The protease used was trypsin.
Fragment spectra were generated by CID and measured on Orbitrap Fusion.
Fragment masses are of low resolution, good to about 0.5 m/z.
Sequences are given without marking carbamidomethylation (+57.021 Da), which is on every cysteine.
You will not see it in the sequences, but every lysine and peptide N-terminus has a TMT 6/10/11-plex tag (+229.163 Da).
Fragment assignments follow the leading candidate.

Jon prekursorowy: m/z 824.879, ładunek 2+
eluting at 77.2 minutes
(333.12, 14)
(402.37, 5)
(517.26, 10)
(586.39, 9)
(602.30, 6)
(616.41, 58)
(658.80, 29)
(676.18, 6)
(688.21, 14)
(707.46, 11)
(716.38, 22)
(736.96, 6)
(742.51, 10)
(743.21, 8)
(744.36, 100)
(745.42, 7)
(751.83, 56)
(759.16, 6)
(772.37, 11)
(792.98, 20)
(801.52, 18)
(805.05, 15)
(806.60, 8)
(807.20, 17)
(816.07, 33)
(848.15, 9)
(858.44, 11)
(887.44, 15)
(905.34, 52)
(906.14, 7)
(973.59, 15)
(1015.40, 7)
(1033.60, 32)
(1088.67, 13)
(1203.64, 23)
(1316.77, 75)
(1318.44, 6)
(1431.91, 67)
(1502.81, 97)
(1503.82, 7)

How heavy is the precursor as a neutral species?
Applying (m/z − 1.00728) × 2 yields 1647.743 Da.

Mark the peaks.
y3 +DAQ: 333.12
y6 +DDL: 676.18
y8 +GD: 848.15
y9 +G: 905.34
y10 +Q: 1033.60
b2 +AT: 402.37
b3 +D: 517.26
b4 +V: 616.41
b5 +Q: 744.36
b6 +G: 801.52
b7 +G: 858.44
b8 +D: 973.59
b9 +D: 1088.67
b10 +D: 1203.64
b11 +L: 1316.77
b12 +D: 1431.91
b13 +A: 1502.81
y9-H2O: 887.44
y10-H2O: 1015.40
a5: 716.38
prec-H2O++: 816.07
b5 isotope: 745.42
b13 isotope: 1503.82

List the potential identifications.
* ATDVQGGDDDLDAQ	99%

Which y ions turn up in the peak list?
y3, y6, y8, y9 and y10.

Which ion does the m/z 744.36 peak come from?
m/z: 744.36 | Ion: b5 | Description: the first 5 residues (ATDVQ), charge 1+

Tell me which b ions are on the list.
b2, b3, b4, b5, b6, b7, b8, b9, b10, b11, b12 and b13.